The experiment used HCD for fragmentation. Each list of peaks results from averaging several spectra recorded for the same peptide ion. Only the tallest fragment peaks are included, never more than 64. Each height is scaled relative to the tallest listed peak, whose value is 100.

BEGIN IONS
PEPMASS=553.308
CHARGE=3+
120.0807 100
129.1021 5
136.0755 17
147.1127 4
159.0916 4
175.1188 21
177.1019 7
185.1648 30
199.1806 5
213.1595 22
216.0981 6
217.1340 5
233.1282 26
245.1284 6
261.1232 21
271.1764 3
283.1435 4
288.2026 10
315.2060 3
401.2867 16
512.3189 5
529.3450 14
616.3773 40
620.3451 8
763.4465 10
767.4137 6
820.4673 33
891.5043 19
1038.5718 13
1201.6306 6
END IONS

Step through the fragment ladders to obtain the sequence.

With a charge of 3+, the precursor at m/z 553.308 amounts to 1656.902 Da as a neutral molecule.

y ladder, read from the C-terminal end, beginning with water plus a proton (19.018):
y1 175.1188: +156.1010 = R
y2 288.2026: +113.0838 = L/I
y3 401.2867: +113.0841 = L/I
y4 529.3450: +128.0583 = Q
y5 616.3773: +87.0323 = S
y6 763.4465: +147.0692 = F
y7 820.4673: +57.0208 = G
y8 891.5043: +71.0370 = A
y9 1038.5718: +147.0675 = F
y10 1201.6306: +163.0588 = Y
What remains between the final y ion and the whole peptide (MH+)? 456.28 = a gap that this step does not resolve

From the N-terminus, the b series, with one proton (1.007) as its origin:
b2 213.1595: +212.1522 = maybe L/I + V; order not shown
b ion 620.3451: +407.1856 = a gap that this step does not resolve
b ion 767.4137: +147.0686 = F

Given the precursor mass, the b ion at 213.1595 and the y ion at 1201.6306 break bonds that are 244.13 apart: maybe F + P, or L/I + M; order not shown

Result: [212.1522 Da][244.13 Da]YFAGFSQLLR, incomplete where a mass is shown. Leu and Ile weigh the same, so both are written L.

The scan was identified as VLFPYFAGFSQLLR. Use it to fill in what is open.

Gap 212.1522 -> VL (212.152)
Gap 244.13 -> FP (244.121)
Its calculated mass is 1656.903 Da, and the precursor gives 1656.902.

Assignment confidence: 99%
Ion assignments:
- 120.08: Imm-F
- 136.08: Imm-Y
- 175.12: y1
- 185.16: a2
- 213.16: b2
- 216.10: internal SQ
- 217.13: internal FP-CO
- 233.13: internal PY-CO
- 245.13: internal FP
- 261.12: internal PY
- 271.18: y2-NH3
- 288.20: y2
- 401.29: y3
- 512.32: y4-NH3
- 529.35: y4
- 616.38: y5
- 620.35: b5
- 763.45: y6
- 767.41: b6
- 820.47: y7
- 891.50: y8
- 1038.57: y9
- 1201.63: y10